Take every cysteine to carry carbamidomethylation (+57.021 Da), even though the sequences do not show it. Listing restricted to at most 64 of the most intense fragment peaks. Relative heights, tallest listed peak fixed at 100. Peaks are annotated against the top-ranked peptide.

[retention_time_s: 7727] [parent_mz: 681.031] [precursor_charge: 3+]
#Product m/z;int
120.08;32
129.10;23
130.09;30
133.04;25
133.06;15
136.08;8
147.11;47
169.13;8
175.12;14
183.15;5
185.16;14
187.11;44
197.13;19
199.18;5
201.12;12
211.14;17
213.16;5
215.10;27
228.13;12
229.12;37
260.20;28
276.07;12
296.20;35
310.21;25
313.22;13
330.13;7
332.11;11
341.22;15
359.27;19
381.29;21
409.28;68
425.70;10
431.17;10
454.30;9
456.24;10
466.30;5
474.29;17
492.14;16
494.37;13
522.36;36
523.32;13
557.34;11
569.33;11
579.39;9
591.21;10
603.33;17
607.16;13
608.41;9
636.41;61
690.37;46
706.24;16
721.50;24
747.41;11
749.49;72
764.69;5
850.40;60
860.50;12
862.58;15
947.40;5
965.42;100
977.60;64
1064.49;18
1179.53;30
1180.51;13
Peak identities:
* 129.10 = y1-H2O
* 130.09 = y1-NH3
* 133.04 = imm(C(cam))
* 147.11 = y1
* 169.13 = PV-CO internal
* 183.15 = a2
* 185.16 = VI-CO internal
* 187.11 = DV-CO internal
* 197.13 = PV internal
* 201.12 = LD-CO internal
* 211.14 = b2
* 213.16 = VI internal
* 215.10 = DV internal
* 228.13 = IGG internal
* 229.12 = LD internal
* 260.20 = y2
* 276.07 = DC internal
* 296.20 = PVV internal
* 310.21 = b3
* 330.13 = DVD internal
* 332.11 = SED internal
* 341.22 = IGGL internal
* 359.27 = y3
* 381.29 = a4
* 409.28 = b4
* 425.70 = y7^2+
* 431.17 = SEDV internal
* 466.30 = PVVIG internal
* 474.29 = y4
* 492.14 = DCSE internal
* 494.37 = a5
* 522.36 = b5
* 523.32 = PVVIGG internal
* 579.39 = b6
* 603.33 = y5
* 608.41 = a7
* 636.41 = b7
* 690.37 = y6
* 721.50 = a8
* 749.49 = b8
* 850.40 = y7
* 862.58 = b9
* 965.42 = y8
* 977.60 = b10
* 1064.49 = y9
* 1179.53 = y10
Candidate: LPVVIGGLLDVDCSEDVIK
Confidence: 0.99
Runners-up: nothing close
Matched intensity: 85% | Cleavages seen: 17 of 18 | Neutral mass: 2040.071 Da

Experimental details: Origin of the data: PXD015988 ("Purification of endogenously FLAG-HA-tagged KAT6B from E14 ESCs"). The origin of the sample is Mus musculus. Sample details: strain: E14 embryonic stem cells; material: nuclear extract; genotype: endogenous N-terminal FLAG-HA-tagged Kat6b; treatment: FLAG affinity purification, bait KAT6B; extract: anti-FLAG pull-down eluate, in-gel trypsin digest. Protein cleavage by trypsin. Acquired on Orbitrap Fusion Lumos with HCD.